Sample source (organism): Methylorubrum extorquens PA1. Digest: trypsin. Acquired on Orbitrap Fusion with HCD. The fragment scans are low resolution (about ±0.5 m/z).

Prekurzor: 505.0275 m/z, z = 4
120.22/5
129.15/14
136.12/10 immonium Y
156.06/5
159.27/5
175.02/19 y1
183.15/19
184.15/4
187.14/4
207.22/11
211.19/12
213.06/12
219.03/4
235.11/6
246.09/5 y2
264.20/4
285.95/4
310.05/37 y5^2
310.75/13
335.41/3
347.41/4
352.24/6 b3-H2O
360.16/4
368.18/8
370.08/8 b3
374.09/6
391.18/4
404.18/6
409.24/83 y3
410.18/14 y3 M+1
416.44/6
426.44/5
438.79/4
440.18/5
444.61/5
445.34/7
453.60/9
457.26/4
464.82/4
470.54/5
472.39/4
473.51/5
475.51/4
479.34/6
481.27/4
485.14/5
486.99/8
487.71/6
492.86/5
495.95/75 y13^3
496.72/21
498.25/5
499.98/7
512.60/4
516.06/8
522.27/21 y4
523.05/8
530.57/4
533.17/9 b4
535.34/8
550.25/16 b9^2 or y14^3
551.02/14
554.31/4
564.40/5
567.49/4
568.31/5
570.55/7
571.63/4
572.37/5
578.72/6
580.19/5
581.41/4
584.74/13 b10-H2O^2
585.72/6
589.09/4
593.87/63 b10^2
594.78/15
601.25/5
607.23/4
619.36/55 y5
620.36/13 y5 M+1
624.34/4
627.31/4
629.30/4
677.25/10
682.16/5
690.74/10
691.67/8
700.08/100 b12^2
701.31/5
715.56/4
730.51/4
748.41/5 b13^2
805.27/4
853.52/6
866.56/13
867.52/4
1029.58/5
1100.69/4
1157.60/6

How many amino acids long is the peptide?
Length: 17 residues.

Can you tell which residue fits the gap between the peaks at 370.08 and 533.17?
The separation is 163.09, consistent with tyrosine (Y) at residue mass 163.06.

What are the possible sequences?
KLQYPVRVDSPDPIYAR
Confidence: 99%
Lower-ranked matches: -

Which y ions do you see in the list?
y1, y2, y3, y4, y5 and y13.

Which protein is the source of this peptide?
Catalase (BK022_07855, A0A1S1P294), residues 7 to 23; it is shared, with other genes numbering 1.